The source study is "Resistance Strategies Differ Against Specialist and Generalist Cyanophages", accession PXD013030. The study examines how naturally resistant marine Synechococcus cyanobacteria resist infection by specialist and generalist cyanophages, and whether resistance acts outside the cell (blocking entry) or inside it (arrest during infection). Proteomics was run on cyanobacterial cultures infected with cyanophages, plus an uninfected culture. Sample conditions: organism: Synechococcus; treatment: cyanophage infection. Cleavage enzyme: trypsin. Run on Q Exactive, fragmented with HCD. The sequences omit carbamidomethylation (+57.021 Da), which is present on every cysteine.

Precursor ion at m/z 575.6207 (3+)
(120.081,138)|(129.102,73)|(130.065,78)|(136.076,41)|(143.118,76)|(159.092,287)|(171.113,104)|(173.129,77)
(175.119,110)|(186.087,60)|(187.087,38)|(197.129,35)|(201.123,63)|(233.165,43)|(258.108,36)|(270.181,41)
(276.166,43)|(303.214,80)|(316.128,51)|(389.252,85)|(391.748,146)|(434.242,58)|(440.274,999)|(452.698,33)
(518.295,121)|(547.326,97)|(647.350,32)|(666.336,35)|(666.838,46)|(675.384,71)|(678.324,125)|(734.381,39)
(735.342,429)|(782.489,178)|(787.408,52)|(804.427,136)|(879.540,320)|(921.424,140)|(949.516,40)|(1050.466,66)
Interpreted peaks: 175.12 -> y1 +R; 276.17 -> y2 +T; 389.25 -> y3 +L; 518.30 -> y4 +E; 678.32 -> y5 +C; 735.34 -> y6 +G; 921.42 -> y7 +W; 1050.47 -> y8 +E; 434.24 -> b4; 547.33 -> b5 +L; 675.38 -> b6 +Q; 804.43 -> b7 +E; 452.70 -> y7-NH3^2; 787.41 -> b7-NH3; 258.11 -> internal QE; 316.13 -> internal EW; 120.08 -> F immonium; 159.09 -> W immonium
ID: KASFLQEWGCELTR
Assignment confidence: 0.99
Mods: only the fixed ones; Share of listed intensity explained: 44%; Order taken from the database: K1-F4